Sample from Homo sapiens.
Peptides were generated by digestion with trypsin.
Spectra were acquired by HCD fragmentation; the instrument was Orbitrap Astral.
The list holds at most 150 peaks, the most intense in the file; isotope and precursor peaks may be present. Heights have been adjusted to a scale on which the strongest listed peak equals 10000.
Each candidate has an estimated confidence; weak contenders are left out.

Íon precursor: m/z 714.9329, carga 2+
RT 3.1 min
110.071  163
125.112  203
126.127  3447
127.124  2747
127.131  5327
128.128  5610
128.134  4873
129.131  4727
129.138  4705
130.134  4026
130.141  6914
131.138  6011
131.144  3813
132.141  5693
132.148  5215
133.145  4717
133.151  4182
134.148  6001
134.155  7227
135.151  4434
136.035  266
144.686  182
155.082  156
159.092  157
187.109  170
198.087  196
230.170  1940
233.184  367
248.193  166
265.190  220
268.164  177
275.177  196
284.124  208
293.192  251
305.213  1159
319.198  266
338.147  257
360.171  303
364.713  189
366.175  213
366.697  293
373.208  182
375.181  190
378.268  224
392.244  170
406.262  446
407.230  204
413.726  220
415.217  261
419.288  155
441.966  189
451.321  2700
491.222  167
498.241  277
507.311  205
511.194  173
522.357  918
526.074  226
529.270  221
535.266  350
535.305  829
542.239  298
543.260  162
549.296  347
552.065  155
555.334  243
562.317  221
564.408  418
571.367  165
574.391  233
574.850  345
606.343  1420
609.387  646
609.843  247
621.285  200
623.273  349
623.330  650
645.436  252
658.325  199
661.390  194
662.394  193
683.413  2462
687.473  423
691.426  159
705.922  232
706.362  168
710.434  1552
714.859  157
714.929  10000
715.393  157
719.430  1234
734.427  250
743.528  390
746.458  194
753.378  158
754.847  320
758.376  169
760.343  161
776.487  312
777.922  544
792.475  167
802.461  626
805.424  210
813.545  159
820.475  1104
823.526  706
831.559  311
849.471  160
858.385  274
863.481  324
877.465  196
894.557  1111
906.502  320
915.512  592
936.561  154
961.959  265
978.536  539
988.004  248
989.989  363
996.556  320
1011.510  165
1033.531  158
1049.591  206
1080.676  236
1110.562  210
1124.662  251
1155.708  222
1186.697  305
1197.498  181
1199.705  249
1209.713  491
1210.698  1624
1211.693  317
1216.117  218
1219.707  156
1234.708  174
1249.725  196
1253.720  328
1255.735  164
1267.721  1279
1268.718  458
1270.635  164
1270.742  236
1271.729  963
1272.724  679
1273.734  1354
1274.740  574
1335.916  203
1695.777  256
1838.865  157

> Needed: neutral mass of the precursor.
With 1.00728 as the proton mass, (m/z − 1.00728) × 2 = 1427.851 Da.

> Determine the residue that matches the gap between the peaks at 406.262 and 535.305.
The interval measures 129.043 and matches glutamate (E), residue mass 129.043.

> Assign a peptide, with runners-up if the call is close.
[TMTpro]-TEALTSAK[TMTpro]
Confidence in the match: 99%
Other candidates: none in contention

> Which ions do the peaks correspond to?
tag reporter (126.127), tag reporter (127.124), tag reporter (127.131), tag reporter (128.128), tag reporter (128.134), tag reporter (129.131), tag reporter (129.138), tag reporter (130.134), tag reporter (130.141), tag reporter (131.138), tag reporter (131.144), tag reporter (132.141), tag reporter (132.148), tag reporter (133.145), tag reporter (133.151), tag reporter (134.148), tag reporter (134.155), tag reporter (135.151), intact tag (305.213), int ALTS (373.208), a1+ (378.268), b1+ (406.262), int EALT (415.217), y1+ (451.321), a2+ (507.311), y2+ (522.357), b2+ (535.305), b3+ (606.343), y3+ (609.387), a4+ (691.426), p-H2O++ (705.922), y4+ (710.434), p++ (714.929), b4+ (719.430), a5+ (792.475), b5-H2O+ (802.461), b5+ (820.475), y5+ (823.526), y6+ (894.557), b7+ (978.536)

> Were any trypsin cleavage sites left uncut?
None present.

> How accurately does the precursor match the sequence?
That is an error of +2.2 ppm, since the calculated m/z is 714.9313.